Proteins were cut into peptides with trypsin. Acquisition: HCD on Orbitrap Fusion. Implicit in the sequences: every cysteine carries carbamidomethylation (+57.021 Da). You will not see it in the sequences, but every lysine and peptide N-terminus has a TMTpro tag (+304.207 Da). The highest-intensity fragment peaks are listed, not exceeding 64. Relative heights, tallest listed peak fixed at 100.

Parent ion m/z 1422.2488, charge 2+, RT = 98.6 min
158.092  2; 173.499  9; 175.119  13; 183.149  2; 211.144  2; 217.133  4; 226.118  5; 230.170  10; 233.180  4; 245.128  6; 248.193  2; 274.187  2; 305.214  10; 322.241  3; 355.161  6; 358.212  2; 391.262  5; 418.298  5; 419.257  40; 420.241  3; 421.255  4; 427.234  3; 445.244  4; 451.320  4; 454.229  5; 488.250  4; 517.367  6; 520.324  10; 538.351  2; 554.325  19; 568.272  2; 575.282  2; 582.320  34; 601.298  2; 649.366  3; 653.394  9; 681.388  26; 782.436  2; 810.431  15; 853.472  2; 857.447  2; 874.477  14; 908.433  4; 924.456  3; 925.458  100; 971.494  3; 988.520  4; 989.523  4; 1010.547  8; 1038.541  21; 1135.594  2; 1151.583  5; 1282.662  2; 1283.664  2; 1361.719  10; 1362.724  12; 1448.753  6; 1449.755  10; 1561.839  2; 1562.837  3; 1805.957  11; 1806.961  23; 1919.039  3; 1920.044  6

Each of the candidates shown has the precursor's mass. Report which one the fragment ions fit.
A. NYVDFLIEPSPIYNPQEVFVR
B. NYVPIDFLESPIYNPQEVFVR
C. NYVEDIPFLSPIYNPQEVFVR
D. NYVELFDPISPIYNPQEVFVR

NYVEDIPFLSPIYNPQEVFVR, listed as C. Matched ions (b and y): 13 for A, 13 for B, 21 for C and 16 for D.

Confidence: 0.99
Ions assigned: b5 925.46 | b1 419.26 | b2 582.32 | b3 681.39 | y15 13C 1806.96 | b6 1038.54 | a2 554.33 | b4 810.43 | y7 874.48 | y1 175.12 | y11 13C 1362.72 | y15 1805.96 | y11 1361.72 | whole tag 305.21 | y4 520.32 | y12 13C 1449.76 | a3 653.39 | a6 1010.55 | int PQE 355.16 | y12 1448.75 | int PF 245.13 | y16 13C 1920.04 | a1 391.26 | int PQ 226.12 | y9 1151.58 | int PQEV 454.23 | y8 13C 989.52 | y3 421.26 | int PF-CO 217.13 | y8 988.52 | b5-NH3 908.43 | int PIYN 488.25 | int PFLS 445.24 | y13 13C 1562.84 | y5 649.37 | y16 1919.04 | y8-NH3 971.49 | int IPF 358.21 | a4 782.44 | int IP 211.14 | int IP-CO 183.15 | b8 13C 1283.66 | y2 274.19 | y1-NH3 158.09 | int PQEVF 601.30 | b8 1282.66 | b7 1135.59 | y7-NH3 857.45 | y13 1561.84